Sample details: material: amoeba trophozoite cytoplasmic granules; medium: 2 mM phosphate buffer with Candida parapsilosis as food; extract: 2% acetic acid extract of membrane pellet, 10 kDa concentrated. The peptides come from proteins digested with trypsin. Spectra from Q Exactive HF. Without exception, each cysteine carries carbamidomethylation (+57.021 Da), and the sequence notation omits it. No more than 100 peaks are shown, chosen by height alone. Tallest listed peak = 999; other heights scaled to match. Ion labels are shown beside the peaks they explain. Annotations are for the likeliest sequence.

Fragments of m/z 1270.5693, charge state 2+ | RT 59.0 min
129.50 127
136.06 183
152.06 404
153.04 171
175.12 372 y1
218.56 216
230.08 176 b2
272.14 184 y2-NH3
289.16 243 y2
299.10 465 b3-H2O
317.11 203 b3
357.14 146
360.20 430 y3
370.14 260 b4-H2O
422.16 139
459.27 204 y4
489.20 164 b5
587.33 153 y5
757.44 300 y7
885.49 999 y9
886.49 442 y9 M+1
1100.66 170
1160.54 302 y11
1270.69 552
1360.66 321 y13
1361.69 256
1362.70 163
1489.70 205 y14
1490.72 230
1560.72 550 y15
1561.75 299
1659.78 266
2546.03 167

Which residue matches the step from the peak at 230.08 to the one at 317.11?
Gap: 87.03 | Match: serine (S) | Residue mass: 87.03

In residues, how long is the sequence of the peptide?
Number of residues: 24.

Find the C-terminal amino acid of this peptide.
R, arginine.

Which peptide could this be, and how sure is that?
  DNSATDNYVAESICDGAGLQVANR (99%)

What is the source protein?
Coagulation factor 5/8 type domain-containing protein (PROFUN_04902, A0A2P6NF65, Planoprotostelium fungivorum), residues 821 to 844.